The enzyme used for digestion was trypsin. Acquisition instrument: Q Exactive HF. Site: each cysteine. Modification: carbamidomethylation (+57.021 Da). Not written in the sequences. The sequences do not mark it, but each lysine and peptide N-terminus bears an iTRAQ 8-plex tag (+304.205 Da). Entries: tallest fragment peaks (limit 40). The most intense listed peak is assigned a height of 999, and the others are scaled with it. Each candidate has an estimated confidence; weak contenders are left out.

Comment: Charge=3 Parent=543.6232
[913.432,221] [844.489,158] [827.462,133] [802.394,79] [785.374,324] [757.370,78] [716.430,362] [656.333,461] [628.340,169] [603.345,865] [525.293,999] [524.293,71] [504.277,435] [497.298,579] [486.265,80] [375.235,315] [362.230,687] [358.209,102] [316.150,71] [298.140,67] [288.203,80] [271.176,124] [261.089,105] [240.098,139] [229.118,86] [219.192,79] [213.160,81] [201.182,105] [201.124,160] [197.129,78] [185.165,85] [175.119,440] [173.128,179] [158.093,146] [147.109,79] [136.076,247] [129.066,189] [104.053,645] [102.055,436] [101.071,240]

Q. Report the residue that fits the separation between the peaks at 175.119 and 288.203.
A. The gap equals 113.084 and corresponds to leucine or isoleucine (L/I), which has a residue mass of 113.084.

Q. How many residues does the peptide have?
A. 11 amino acid residues.

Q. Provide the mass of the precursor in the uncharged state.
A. The calculation (m/z − 1.00728) × 3 returns 1627.848 Da.

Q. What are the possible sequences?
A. GYMEQIVESIR
Assignment confidence: confident

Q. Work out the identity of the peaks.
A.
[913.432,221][b5] [844.489,158][y7] [827.462,133][y7-NH3] [802.394,79][none] [785.374,324][b4] [757.370,78][none] [716.430,362][y6] [656.333,461][b3] [628.340,169][a3] [603.345,865][y5] [525.293,999][b2] [524.293,71][none] [504.277,435][y4] [497.298,579][a2] [486.265,80][y4-H2O] [375.235,315][y3] [362.230,687][b1] [358.209,102][y3-NH3] [316.150,71][int(VES)] [298.140,67][int(VES-H2O)] [288.203,80][y2] [271.176,124][y2-NH3] [261.089,105][int(ME)] [240.098,139][none] [229.118,86][int(VE)] [219.192,79][none] [213.160,81][int(IV)] [201.182,105][none] [201.124,160][int(SI)] [197.129,78][none] [185.165,85][int(IV-CO)] [175.119,440][y1] [173.128,179][int(SI-CO)] [158.093,146][y1-NH3] [147.109,79][none] [136.076,247][imm. Y] [129.066,189][none] [104.053,645][imm. M] [102.055,436][imm. E] [101.071,240][imm. Q]

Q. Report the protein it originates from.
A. 6-phosphofructokinase type B (PFKL, A0A452DL47), residues 498 to 508 (other genes whose proteins hold it: 5).

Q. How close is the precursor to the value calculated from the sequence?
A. The calculated m/z comes out at 543.6255, for an error of -4.2 ppm.